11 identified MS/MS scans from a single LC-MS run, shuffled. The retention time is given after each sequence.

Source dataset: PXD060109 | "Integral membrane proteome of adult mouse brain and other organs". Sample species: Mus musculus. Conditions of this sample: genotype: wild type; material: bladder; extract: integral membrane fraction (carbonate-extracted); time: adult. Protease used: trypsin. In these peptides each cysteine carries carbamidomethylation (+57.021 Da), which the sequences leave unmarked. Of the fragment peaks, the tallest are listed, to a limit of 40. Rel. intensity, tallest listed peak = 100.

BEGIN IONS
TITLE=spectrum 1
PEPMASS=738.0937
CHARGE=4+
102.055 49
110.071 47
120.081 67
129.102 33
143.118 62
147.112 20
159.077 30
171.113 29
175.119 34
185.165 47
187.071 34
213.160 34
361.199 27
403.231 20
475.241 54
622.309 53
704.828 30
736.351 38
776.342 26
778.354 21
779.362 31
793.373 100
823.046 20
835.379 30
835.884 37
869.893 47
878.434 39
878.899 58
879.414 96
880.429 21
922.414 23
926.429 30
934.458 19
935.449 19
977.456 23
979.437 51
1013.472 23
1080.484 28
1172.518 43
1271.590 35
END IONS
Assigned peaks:
y1 175.119
y2 361.199
y3 475.241
y4 622.309
y5 736.351
y6 793.373
y7 922.414
y8 979.437
y9 1080.484
b2 171.113
b10 1172.518
b11 1271.590
b12^2+ 704.828
b13^2+ 778.354
b14^2+ 835.379
b15^2+ 878.899
b16^2+ 935.449
y6-NH3 776.342
b15-H2O^2+ 869.893
b16-H2O^2+ 926.429
b17-NH3^2+ 977.456
a2 143.118
internal TG 159.077
internal GE 187.071
imm E 102.055
imm H 110.071
imm F 120.081
b14^2+ 13C 835.884
Interpretation: GLEQDRQETDVHFNSLTGEGNFNWR
Estimated confidence: 99%
tR = 103.0 min

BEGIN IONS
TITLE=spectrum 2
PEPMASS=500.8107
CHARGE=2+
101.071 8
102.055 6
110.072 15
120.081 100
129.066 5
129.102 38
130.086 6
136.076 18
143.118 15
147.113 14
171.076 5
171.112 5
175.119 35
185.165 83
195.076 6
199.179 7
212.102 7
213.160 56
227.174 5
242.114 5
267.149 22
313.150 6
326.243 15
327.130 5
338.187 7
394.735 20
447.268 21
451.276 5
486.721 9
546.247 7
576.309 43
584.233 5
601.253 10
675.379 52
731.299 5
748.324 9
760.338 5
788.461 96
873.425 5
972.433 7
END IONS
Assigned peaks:
y1 175.119
y4 447.268
y5 576.309
y6 675.379
y7 788.461
y7^2+ 394.735
y8^2+ 451.276
b2 213.160
b3 326.243
a2 185.165
internal IL-CO 199.179
internal IL 227.174
imm E 102.055
Interpretation: VILVEGSKR
Estimated confidence: 99%
tR = 39.2 min

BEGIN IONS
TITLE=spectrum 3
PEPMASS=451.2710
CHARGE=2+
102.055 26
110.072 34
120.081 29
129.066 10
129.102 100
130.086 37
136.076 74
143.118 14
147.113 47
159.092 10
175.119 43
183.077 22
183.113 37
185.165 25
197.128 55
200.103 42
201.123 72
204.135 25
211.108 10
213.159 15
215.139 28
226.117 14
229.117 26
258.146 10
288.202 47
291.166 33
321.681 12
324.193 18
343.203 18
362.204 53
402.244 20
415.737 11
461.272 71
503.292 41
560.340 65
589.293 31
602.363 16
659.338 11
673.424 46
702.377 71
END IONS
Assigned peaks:
y1 147.113
y2 204.135
y3 291.166
y4 362.204
y5 461.272
y6 560.340
y7 673.424
b2 229.117
y1-H2O 129.102
y1-NH3 130.086
b2-H2O 211.108
b3-H2O 324.193
a1 102.055
a2 201.123
internal VAS 258.146
Interpretation: EVIVVASGK
Estimated confidence: 99%
tR = 46.8 min

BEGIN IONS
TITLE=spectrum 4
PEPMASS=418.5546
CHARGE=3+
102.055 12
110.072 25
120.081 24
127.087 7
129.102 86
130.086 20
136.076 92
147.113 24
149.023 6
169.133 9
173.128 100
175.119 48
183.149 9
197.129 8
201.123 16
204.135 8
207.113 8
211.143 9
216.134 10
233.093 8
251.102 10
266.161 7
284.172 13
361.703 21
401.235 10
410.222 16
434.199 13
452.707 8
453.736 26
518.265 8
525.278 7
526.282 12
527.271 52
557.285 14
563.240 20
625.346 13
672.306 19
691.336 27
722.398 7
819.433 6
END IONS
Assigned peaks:
y1 175.119
y4 434.199
y5 563.240
y6 691.336
y7 819.433
y7^2+ 410.222
y8^2+ 453.736
y9^2+ 527.271
b2 201.123
y9-H2O^2+ 518.265
a2 173.128
internal SK 216.134
imm E 102.055
imm F 120.081
Interpretation: SIFSKKEGSDR
Estimated confidence: 99%
tR = 28.9 min

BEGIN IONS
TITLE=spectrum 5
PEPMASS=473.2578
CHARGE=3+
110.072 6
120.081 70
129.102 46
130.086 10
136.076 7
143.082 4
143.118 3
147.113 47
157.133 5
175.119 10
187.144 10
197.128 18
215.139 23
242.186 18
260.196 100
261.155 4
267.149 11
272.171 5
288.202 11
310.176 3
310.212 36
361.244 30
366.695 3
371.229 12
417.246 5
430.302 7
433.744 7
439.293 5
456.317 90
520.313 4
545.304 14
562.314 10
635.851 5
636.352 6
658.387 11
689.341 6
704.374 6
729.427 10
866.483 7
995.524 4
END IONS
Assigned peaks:
y1 175.119
y2 288.202
y3 417.246
y4 545.304
y5 658.387
y6 729.427
y7 866.483
y7^2+ 433.744
y8 995.524
y9^2+ 562.314
y10^2+ 635.851
b5 689.341
a2 267.149
imm H 110.072
imm F 120.081
y10^2+ 13C 636.352
Interpretation: FFKEHALQELR
Estimated confidence: 99%
tR = 68.4 min

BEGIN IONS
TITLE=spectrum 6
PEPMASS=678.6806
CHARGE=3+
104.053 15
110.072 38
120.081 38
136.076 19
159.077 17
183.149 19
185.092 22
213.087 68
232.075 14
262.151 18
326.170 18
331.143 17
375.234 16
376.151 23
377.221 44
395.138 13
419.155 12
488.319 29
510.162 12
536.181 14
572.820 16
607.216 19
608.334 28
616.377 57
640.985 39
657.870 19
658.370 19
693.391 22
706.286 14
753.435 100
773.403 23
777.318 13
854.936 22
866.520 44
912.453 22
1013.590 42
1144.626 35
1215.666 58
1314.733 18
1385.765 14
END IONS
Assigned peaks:
y2 262.151
y3 375.234
y4 488.319
y5 616.377
y6 753.435
y6^2+ 377.221
y7 866.520
y8 1013.590
y9 1144.626
y9^2+ 572.820
y10 1215.666
y10^2+ 608.334
y11 1314.733
y11^2+ 657.870
y12 1385.765
y12^2+ 693.391
y13^2+ 773.403
y14^2+ 854.936
y15^2+ 912.453
y16^3+ 640.985
b3 326.170
a2 183.149
internal PD-CO 185.092
internal PD 213.087
internal CA 232.075
internal CAV 331.143
internal PDY 376.151
internal YCA 395.138
internal DYCA 510.162
internal PDYC 536.181
internal PDYCA 607.216
internal PDYCAV 706.286
imm M 104.053
imm H 110.072
imm F 120.081
imm Y 136.076
y11^2+ 13C 658.370
Interpretation: LPDYCAVAMFIHQLLSR
Estimated confidence: 99%
tR = 145.1 min

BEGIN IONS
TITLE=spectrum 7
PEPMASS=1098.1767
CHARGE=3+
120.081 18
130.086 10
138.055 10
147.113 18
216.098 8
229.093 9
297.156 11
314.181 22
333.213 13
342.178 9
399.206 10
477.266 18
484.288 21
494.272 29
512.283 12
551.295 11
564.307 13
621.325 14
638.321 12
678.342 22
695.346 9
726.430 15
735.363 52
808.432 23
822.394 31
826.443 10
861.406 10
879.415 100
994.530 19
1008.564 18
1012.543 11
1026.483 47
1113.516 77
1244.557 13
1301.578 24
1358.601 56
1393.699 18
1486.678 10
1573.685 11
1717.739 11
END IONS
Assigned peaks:
y1 147.113
y3 333.213
y5 477.266
y7 621.325
y8 678.342
y9 735.363
y10 822.394
y11 879.415
y12 1026.483
y13 1113.516
y14 1244.557
y15 1301.578
y16 1358.601
y18 1573.685
y20 1717.739
b4 229.093
b5 342.178
b7 512.283
b11 826.443
b13 1012.543
y1-NH3 130.086
y11-H2O 861.406
b7-H2O 494.272
b8-H2O 551.295
b9-H2O 638.321
b10-H2O 695.346
b11-H2O 808.432
b13-H2O 994.530
a5 314.181
a7 484.288
internal SQ 216.098
imm F 120.081
Interpretation: GGGGLGLGSGLSVGGSGFSAGSSQGGMSFGSGGGSGSSVK
Estimated confidence: 99%
tR = 113.2 min

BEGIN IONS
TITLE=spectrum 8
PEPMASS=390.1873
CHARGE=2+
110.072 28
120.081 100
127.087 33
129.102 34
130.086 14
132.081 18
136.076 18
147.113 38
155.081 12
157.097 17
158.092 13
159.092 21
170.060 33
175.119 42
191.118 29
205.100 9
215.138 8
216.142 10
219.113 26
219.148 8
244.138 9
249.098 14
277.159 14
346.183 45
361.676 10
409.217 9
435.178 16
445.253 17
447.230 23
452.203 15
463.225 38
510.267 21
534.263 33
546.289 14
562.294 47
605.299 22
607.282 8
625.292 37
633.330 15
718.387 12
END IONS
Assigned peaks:
y1 175.119
y3 409.217
y4 510.267
y5 625.292
y6^2+ 361.676
b2 155.081
y1-NH3 158.092
y5-H2O 607.282
a2 127.087
imm F 120.081
Interpretation: GPDTSFR
Estimated confidence: 99%
Likely also present: WQHLASGGSAR, charge 3, m/z 390.53; its peaks: y5 447.230, b3 452.203, y6 534.263, y7 605.299, y8 718.387
tR = 35.5 min

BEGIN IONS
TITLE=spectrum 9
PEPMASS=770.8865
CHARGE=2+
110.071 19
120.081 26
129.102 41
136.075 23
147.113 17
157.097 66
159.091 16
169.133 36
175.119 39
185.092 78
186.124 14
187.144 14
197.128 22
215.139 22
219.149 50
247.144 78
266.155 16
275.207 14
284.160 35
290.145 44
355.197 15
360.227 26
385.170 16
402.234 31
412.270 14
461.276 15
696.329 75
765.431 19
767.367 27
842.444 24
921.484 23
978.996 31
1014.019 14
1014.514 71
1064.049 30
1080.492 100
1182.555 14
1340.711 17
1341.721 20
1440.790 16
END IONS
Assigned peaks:
y1 175.119
y2 290.145
y6 696.329
y7 767.367
y10 1080.492
b2 247.144
b3 360.227
b4 461.276
a2 219.149
internal PSEA 385.170
imm F 120.081
Interpretation: VFLTPSEAPPPDDR
Estimated confidence: 99%
tR = 75.0 min

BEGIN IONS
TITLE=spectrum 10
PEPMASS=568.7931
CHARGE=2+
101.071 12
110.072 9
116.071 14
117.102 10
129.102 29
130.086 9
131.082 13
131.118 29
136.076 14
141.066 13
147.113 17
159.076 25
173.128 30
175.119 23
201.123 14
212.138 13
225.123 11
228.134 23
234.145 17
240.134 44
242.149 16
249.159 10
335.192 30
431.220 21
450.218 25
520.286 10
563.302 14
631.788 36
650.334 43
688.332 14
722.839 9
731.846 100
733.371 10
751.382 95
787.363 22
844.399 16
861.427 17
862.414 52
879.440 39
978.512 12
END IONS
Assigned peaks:
y1 147.113
y2 234.145
y3 335.192
y4 450.218
y5 563.302
y6 650.334
y7 751.382
y8 879.440
y9 978.512
b2 159.076
y1-H2O 129.102
y1-NH3 130.086
y7-H2O 733.371
y8-H2O 861.427
y8-NH3 862.414
y8-H2O^2+ 431.220
b2-H2O 141.066
b3-H2O 240.134
a2 131.082
internal TV-CO 173.128
internal TV 201.123
internal VQ 228.134
imm Q 101.071
Interpretation: GTVQTSLDTSK
Estimated confidence: 99%
tR = 39.5 min

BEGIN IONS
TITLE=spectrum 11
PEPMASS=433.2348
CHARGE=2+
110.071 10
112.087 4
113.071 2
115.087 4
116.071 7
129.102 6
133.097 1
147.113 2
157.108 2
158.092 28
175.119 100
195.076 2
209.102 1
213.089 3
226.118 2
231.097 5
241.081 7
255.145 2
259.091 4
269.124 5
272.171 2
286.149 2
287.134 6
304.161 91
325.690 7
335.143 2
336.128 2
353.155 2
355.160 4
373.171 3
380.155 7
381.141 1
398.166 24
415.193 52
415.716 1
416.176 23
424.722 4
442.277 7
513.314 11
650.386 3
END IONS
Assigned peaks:
y1 175.119
y2 272.171
y4 442.277
y5 513.314
y6^2+ 325.690
b3 353.155
y1-H2O 157.108
y1-NH3 158.092
y2-NH3 255.145
b3-H2O 335.143
b3-NH3 336.128
precursor-NH3^2+ 424.722
imm H 110.071
imm R-NH3 112.087
Interpretation: TNHAAVPR
Estimated confidence: 99%
tR = 17.2 min